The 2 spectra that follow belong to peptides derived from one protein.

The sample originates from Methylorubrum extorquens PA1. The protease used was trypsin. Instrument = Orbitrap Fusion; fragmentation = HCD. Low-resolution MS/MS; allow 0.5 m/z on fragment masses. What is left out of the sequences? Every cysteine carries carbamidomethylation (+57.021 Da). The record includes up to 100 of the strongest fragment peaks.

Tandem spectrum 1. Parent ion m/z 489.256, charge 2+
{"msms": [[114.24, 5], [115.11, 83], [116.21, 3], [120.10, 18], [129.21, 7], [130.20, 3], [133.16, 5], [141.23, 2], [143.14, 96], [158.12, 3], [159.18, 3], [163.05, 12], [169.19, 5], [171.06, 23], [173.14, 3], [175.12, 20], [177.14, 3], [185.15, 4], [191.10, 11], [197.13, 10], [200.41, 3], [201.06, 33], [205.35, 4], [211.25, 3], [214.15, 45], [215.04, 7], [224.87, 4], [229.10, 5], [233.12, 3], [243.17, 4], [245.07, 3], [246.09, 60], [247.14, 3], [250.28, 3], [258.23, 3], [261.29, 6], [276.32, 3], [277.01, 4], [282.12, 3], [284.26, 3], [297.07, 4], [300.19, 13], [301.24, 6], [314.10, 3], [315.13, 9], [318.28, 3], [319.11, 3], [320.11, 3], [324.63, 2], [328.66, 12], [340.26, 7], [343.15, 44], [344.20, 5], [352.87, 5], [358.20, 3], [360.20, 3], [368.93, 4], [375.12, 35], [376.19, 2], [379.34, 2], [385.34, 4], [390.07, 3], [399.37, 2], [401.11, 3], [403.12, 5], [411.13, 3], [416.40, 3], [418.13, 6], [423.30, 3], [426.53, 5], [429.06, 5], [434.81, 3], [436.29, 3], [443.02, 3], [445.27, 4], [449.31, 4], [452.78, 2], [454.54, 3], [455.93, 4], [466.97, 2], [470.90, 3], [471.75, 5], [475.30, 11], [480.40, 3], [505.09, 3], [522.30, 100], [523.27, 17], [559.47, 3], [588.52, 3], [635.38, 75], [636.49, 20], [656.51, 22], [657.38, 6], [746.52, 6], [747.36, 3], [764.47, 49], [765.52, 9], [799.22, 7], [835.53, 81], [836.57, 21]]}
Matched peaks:
y1+ +R 175.12
y2+ +A 246.09
y3+ +E 375.12
y4+ +F 522.30
y5+ +L 635.38
y6+ +E 764.47
y7+ +A 835.53
b1+ +[Carbamyl]-V 143.14
b2+ +A 214.15
b3+ +E 343.15
y1-NH3+ 158.12
y3-NH3+ 358.20
b2-NH3+ 197.13
a1+ 115.11
a3+ 315.13
Imm-F 120.10
y3+ isotope 376.19
y4+ isotope 523.27
y5+ isotope 636.49
y6+ isotope 765.52
y7+ isotope 836.57
Best hit: [Carbamyl]-VAELFEAR [85%] / another sequence or form [15%]

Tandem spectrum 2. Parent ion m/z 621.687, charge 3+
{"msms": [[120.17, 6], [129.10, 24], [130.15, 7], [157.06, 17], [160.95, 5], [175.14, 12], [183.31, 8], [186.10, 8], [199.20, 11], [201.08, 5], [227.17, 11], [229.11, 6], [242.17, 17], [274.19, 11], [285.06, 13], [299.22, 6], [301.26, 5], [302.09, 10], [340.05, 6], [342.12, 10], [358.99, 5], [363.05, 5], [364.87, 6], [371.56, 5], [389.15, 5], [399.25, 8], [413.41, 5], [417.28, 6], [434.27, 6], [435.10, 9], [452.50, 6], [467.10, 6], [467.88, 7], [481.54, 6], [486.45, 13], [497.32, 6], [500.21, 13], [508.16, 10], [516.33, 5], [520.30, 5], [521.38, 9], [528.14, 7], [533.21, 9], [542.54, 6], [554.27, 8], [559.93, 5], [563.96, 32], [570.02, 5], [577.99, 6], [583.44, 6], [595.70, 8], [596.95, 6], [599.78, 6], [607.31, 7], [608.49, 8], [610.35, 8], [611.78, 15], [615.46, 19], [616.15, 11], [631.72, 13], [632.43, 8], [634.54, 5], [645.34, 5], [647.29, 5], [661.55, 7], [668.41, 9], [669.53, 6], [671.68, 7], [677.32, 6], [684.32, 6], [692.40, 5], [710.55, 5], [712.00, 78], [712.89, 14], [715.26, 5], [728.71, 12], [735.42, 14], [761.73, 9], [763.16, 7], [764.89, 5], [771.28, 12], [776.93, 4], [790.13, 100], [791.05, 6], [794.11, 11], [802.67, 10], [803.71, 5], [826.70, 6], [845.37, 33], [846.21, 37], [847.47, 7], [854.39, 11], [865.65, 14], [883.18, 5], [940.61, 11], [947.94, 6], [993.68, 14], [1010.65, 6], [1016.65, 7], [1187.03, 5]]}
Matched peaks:
y1+ +R 175.14
y2+ +V 274.19
y4+ +VI 486.45
y5+ +E 615.46
y6+ +I 728.71
y7+ +H 865.65
y8+ +K 993.68
y8++ 497.32
y10++ +ND 611.78
y11++ +I 668.41
y12++ +S 712.00
y13++ +V 761.73
y13+++ 508.16
y14++ +G 790.13
y15++ +Q 854.39
b1+ +[Carbamyl]-L 157.06
b2+ +Q 285.06
b3+ +G 342.12
b15++ 845.37
b15+++ 563.96
y6-H2O+ 710.55
a1+ 129.10
b9++ or a5+ 500.21
Best hit: [Carbamyl]-LQGVSINDKHIEVIVR [90%]

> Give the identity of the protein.
DNA-directed RNA polymerase subunit beta' (rpoC, A9W8N9).

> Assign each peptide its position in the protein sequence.
VAELFEAR (1143-1150), LQGVSINDKHIEVIVR (1245-1260).

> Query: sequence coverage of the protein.
Coverage = 24/1405 residues = 2%.